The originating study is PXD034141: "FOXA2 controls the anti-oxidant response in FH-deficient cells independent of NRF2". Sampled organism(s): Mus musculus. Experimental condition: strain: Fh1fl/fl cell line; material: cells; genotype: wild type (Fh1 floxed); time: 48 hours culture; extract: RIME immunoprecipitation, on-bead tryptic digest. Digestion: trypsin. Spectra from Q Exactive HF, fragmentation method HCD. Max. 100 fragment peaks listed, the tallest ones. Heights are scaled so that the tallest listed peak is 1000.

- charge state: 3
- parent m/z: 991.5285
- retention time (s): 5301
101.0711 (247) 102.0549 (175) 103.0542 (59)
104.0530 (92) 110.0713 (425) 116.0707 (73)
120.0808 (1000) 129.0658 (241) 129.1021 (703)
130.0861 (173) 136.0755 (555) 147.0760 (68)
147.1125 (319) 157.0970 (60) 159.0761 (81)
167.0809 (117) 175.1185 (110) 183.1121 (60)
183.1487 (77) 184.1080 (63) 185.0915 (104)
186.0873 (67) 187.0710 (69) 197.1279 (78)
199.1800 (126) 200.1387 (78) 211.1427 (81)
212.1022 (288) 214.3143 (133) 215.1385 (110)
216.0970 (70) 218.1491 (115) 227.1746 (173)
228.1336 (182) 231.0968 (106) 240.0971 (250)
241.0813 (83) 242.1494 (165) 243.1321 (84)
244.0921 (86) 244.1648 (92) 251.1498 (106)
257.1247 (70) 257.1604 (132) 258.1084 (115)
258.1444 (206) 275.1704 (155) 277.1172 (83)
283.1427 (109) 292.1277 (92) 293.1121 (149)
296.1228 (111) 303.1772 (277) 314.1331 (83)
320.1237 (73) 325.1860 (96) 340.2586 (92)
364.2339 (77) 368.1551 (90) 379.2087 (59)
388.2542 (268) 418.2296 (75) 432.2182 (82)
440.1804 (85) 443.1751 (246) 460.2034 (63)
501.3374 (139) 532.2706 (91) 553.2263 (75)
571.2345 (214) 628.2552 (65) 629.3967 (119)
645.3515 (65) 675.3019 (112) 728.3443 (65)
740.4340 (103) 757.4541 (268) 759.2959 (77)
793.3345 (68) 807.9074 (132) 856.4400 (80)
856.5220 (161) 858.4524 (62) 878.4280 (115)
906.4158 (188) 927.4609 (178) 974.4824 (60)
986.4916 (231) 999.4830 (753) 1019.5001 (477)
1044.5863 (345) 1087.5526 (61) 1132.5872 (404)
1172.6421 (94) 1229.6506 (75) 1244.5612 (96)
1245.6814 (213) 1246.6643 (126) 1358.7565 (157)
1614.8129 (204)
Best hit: YKEDGEALLILLPSEEQGMVQQLLQK
Match confidence: 0.98
PTMs: none; Calculated mass: 2971.5576 Da; Share of listed intensity explained: 45%; Backbone bonds with an ion: 14 of 25; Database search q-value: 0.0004; Protein's organism: Mus musculus
Assignments: imm Q = 101.07; imm E = 102.05; imm M = 104.05; y1-H2O = 129.10; y1-NH3 = 130.09; imm Y = 136.08; y1 = 147.11; internal GEA-H2O = 240.10; y2-H2O = 257.16; internal GEA = 258.11; y2-NH3 = 258.14; y2 = 275.17; internal PSE-H2O = 296.12; internal PSE = 314.13; internal LLI = 340.26; y3 = 388.25; internal PSEE = 443.18; y4 = 501.34; internal PSEEQ = 571.23; internal PSEEQG = 628.26; y5 = 629.40; y6-NH3 = 740.43; y6 = 757.45; b7 = 793.33; y14++ = 807.91; y7 = 856.52; a8 = 878.43; b8 = 906.42; b9 = 1019.50; y9 = 1044.59; b10 = 1132.59; y10 = 1172.64; b12 = 1358.76; y14 = 1614.81